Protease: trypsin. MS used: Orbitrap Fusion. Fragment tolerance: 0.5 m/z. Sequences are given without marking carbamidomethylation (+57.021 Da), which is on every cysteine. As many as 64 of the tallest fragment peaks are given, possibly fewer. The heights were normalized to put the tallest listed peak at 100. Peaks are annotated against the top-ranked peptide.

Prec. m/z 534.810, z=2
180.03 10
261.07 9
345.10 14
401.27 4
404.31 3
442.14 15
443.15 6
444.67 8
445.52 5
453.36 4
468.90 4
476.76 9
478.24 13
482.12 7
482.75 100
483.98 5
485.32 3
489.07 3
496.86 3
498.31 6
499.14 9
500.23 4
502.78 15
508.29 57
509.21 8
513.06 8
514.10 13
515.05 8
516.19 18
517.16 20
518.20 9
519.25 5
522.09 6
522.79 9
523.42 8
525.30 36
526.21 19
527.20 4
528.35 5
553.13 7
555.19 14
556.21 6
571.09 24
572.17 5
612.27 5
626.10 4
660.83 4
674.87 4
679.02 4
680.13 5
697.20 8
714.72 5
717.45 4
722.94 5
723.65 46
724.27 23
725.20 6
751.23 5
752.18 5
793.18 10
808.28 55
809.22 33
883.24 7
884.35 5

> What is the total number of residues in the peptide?
Peptide length = 10 residues.

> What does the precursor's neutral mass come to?
That works out to 1067.605 Da: (m/z − 1.00728) × 2.

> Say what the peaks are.
- b2, 261.07
- y3, 345.10
- y9^2, 478.24
- b5, 514.10
- y5, 555.19
- y5 M+1, 556.21
- b7, 724.27
- b7 M+1, 725.20
- y8, 808.28
- y8 M+1, 809.22

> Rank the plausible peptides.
{"IM(+15.99)GPVPLPTK": "very strong"}

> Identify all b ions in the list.
b2, b5 and b7.

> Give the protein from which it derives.
Small ribosomal subunit protein uS10 domain-containing protein (KP509_34G039900, A0A8T2QKH3), residues 117 to 126.

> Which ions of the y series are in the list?
y3, y5, y8 and y9.